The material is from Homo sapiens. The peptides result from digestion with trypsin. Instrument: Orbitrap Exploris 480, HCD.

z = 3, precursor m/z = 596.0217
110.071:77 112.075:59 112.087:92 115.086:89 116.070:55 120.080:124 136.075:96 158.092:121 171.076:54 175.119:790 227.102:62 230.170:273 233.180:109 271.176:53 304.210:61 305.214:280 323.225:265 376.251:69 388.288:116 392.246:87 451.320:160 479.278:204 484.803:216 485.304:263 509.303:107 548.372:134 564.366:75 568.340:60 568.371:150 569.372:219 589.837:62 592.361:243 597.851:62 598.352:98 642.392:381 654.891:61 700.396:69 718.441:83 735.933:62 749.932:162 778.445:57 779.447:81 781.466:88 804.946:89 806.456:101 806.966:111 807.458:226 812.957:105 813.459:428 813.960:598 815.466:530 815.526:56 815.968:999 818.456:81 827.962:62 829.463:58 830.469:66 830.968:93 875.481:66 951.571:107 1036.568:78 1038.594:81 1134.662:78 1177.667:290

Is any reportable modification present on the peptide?
Yes. Mods: a TMTpro tag on the N-terminus.

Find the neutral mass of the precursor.
Mass (neutral) 1785.043 Da, computed as (m/z − 1.00728) × 3.

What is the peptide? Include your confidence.
[+304.2071]-SSLPEGIRPGTVLR
Probability: 99%
Also possible: none

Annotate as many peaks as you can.
112.09 [immonium R-NH3], 158.09 [y(1)-NH3], 175.12 [y(1)], 271.18 [y(2)-NH3], 305.21 [whole tag], 392.25 [b(1)], 479.28 [b(2)], 484.80 [y(9)(2+)], 485.30 [y(9)(2+) isotope], 564.37 [a(3)], 592.36 [b(3)], 597.85 [y(11)(2+)], 642.39 [y(6)], 700.40 [b(11)(2+)], 749.93 [b(12)(2+)], 781.47 [y(7)-NH3], 818.46 [b(5)], 875.48 [b(6)], 951.57 [y(9)-NH3], 1177.67 [y(11)-NH3]

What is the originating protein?
Galectin-7 (LGALS7, P47929), residues 8 to 21.

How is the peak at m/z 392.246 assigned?
Ion b(1) is the peak at m/z 392.246: the first residue (S), charge 1+.

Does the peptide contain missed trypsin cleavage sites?
No missed sites.

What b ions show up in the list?
b1, b2, b3, b5, b6, b11 and b12.